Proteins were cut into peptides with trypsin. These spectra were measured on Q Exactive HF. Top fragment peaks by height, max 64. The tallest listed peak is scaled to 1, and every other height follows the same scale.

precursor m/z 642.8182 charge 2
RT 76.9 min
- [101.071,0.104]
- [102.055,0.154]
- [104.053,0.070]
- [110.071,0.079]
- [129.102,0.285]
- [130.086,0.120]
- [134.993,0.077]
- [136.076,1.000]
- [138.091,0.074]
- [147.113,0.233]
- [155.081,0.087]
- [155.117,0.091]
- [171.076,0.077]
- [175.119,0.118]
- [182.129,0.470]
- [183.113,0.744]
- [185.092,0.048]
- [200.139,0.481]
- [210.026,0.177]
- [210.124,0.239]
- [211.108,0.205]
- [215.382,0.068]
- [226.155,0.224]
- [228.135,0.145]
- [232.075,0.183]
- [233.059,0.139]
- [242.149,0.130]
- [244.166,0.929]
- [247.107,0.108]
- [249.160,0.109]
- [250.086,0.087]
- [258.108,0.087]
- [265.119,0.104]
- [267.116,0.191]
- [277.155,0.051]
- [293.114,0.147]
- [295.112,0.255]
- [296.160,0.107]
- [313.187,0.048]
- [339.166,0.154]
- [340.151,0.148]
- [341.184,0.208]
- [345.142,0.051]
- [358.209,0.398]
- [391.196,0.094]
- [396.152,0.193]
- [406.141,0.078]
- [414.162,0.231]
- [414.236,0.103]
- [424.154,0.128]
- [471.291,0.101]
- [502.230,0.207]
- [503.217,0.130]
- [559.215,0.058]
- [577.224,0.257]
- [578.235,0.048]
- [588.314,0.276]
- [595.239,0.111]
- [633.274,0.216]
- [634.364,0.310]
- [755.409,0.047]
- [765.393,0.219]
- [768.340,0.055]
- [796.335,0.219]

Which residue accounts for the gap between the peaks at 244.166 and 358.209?
Subtraction gives 114.043, which matches the residue mass of asparagine (N) (114.043).

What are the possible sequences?
QVEYMYINPK
Confidence: near certain, 99%

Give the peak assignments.
136.08 immonium Y, 244.17 y2, 200.14 a2, 358.21 y3, 129.10 y1-H2O, 295.11 YM internal, 210.12 b2-H2O, 147.11 y1, 226.16 y2-H2O, 765.39 y6, 796.34 b6-H2O, 633.27 b5-H2O, 341.18 y3-NH3, 502.23 b4-H2O, 211.11 b2-NH3, 267.12 YM-CO internal, 339.17 b3-H2O, 102.06 immonium E, 340.15 b3-NH3, 293.11 EY internal, 228.14 b2, 503.22 b4-NH3, 424.15 EYM internal, 130.09 y1-NH3, 249.16 YI-CO internal, 265.12 EY-CO internal, 101.07 a1, 471.29 y4, 391.20 YIN internal, 406.14 EYM-H2O internal, 104.05 immonium M, 277.16 YI internal

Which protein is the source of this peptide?
Putative vitellogenin-2 (A0A4D5RG15), residues 846 to 855; it is shared, with other genes numbering 1.

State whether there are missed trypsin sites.
No site was missed.